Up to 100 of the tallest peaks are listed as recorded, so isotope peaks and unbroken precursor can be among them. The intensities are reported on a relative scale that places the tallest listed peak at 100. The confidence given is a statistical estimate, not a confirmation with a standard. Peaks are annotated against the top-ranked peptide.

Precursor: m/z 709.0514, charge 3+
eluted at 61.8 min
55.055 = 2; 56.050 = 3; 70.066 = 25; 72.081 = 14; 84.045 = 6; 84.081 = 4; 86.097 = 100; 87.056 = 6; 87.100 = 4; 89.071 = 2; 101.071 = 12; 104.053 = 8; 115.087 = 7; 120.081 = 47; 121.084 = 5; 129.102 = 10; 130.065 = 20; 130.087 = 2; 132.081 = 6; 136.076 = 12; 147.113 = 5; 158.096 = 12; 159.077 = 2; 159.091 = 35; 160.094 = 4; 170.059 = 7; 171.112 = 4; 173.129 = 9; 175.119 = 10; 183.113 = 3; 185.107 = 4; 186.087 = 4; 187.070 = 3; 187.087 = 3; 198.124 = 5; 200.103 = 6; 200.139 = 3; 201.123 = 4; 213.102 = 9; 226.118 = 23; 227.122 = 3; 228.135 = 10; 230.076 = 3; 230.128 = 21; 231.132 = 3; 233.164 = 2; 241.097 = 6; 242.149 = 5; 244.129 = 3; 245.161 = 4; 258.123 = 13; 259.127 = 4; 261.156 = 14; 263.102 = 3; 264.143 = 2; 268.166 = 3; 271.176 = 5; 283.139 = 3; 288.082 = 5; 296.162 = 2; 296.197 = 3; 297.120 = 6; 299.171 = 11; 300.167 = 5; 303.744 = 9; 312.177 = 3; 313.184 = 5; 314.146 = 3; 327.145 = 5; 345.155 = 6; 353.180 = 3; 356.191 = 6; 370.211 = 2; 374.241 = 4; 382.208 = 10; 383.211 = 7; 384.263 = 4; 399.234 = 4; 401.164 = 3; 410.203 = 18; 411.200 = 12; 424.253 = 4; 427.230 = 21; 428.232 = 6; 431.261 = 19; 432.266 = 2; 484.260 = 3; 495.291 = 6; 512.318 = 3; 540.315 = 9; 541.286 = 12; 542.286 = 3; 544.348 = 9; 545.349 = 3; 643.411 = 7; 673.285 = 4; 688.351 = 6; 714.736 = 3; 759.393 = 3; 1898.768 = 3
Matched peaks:
- y_1, 147.11
- y_2, 261.16
- y_3, 374.24
- y_4, 431.26
- y_5, 544.35
- y_6, 643.41
- b_3, 228.14
- b_4, 356.19
- b_5, 427.23
- b_6, 540.32
- y_1-18, 129.10
- y_1-17, 130.09
- y_2-17, 244.13
- b_5-17, 410.20
- a_2, 87.06
- a_3, 200.14
- a_5, 399.23
- a_6, 512.32
- internal DA-28, 159.08
- internal GL, 171.11
- internal QG, 186.09
- internal DA, 187.07
- internal PQ-28, 198.12
- internal QA, 200.10
- internal PQ, 226.12
- internal LQ, 242.15
- internal FD, 263.10
- internal PQG, 283.14
- internal GLQ, 299.17
- internal QGQ, 314.15
- internal GLQA, 370.21
- internal PQGQ, 411.20
- imm P, 70.07
- imm V, 72.08
- imm Q-17, 84.05
- imm K-17, 84.08
- imm L/I, 86.10
- imm Q, 101.07
- imm F, 120.08
- imm L/I 13C, 87.10
- imm F 13C, 121.08
- internal PQ 13C, 227.12
- b_5 13C, 428.23
- y_4 13C, 432.27
- y_5 13C, 545.35
Ranking: {"GGLQAIPQGQFDAAQVLGLNK": 0.99}
Modifications: none
Chemical formula: C94H153N27O29
Cleavages seen: 10 of 20
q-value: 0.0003
Protein: Glutamine ABC transporter permease (FTRO_0013720, A0A3F3GXG1)
Residues: 105-125
Precursor neutral mass: 2124.132 Da
Order not fixed by the main ion series: G1-L3, P7-Q15

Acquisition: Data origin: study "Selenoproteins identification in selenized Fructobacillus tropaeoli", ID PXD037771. In terms of species, the sample is from Fructobacillus tropaeoli. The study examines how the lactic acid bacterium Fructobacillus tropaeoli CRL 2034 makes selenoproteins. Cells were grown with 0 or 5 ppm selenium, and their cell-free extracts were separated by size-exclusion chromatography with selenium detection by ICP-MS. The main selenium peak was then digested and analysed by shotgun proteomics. Conditions of this sample: strain: CRL 2034; material: cell-free extract; medium: MRSf; time: 24 h growth; extract: size-exclusion chromatography selenium peak fraction, trypsin digest. Digest: trypsin. Precursors were fragmented using HCD; instrument: Q Exactive HF.